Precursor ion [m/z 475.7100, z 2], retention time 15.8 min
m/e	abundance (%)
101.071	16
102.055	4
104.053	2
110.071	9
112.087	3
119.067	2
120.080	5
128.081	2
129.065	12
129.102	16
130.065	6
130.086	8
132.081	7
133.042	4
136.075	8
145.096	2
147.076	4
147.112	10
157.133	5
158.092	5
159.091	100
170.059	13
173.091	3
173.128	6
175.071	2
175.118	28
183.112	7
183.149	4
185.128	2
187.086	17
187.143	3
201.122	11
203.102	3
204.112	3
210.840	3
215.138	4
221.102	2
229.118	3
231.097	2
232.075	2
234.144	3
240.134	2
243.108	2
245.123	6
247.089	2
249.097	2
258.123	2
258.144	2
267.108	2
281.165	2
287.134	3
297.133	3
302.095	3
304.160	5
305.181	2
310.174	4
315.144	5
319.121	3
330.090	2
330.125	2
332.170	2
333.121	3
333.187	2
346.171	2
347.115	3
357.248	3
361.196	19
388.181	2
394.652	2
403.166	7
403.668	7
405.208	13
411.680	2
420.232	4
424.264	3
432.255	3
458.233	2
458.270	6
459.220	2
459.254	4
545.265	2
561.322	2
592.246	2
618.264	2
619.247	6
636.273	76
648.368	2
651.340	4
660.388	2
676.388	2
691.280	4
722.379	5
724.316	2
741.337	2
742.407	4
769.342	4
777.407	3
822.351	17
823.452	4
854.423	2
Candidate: GAWC(+57.02)ATER (good)
Mods: carbamidomethylation on C4
Molecular formula: C39H59N13O13S
Mass error: -2.3 ppm
Intensity explained: 54%
Bond coverage: 5 of 7
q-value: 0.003
Protein match: Metalloendopeptidase (LOC116303691, A0A6P8IRY5)
Position in protein: 484-491
Assignments: imm. W 159.09, y5+ 636.27, y1+ 175.12, y6+ 822.35, a2+ 101.07, y3+ 405.21, b2+ 129.07, y6-NH3++ M+1 403.67, y6-NH3++ 403.17, y5-NH3+ 619.25, b3+ 315.14, y1-NH3+ 158.09, y2+ 304.16, imm. E 102.06, imm. C(cam) 133.04, internal-WC(+57.02)-CO 319.12, b3-H2O+ 297.13, internal-AT 173.09, imm. R-NH3 112.09, internal-WC(+57.02) 347.12, internal-C(+57.02)AT 333.12, y2-NH3+ 287.13, internal-TE-CO 203.10, y3-NH3+ 388.18, y5-H2O+ 618.26, y6++ 411.68, y4-H2O+ 458.23, internal-AT-CO 145.10, internal-C(+57.02)A 232.08, internal-AW 258.12, internal-TE 231.10, y4-NH3+ 459.22

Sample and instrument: Material from Actinia fragacea was analysed. Recorded for this sample: extract: SDT buffer protein extract, trypsin digest. Proteins were subjected to digestion with trypsin. The instrument was Q Exactive HF, and the fragmentation method was HCD.